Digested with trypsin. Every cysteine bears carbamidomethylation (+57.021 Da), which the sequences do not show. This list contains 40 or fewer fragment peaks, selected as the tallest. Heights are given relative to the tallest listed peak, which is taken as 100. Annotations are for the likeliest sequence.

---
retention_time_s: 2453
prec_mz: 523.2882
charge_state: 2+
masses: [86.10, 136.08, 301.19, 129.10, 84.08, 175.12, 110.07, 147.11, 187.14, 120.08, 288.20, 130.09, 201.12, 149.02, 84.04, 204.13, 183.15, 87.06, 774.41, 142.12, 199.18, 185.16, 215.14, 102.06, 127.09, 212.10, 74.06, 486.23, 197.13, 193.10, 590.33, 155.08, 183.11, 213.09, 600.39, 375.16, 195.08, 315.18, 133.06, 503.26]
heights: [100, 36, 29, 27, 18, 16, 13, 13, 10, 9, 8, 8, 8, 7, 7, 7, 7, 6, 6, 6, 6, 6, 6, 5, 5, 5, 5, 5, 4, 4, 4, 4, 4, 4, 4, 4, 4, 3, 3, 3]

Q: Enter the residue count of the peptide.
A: Residues: 10.

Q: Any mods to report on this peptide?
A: None.

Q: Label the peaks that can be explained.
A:
- 147.11: y1+
- 204.13: y2+
- 301.19: y3+
- 774.41: y7+
- 215.14: b2+
- 129.10: y1-H2O+
- 130.09: y1-NH3+
- 197.13: b2-H2O+
- 187.14: a2+
- 127.09: internal-GP-CO
- 155.08: internal-GP
- 212.10: internal-PN
- 375.16: internal-PNY
- 74.06: T immonium
- 84.08: K-NH3 immonium
- 86.10: L/I immonium
- 87.06: N immonium
- 136.08: Y immonium

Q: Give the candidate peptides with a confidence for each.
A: {"ITGPNYVPGK": "99%"}

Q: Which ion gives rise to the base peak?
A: Identity of m/z 86.10: L/I immonium - the immonium ion of leucine or isoleucine.

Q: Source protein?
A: Tr-type G domain-containing protein (A0A5K4F8X9), residues 421 to 430.

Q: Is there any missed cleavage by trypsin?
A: There are none.

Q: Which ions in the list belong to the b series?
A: b2.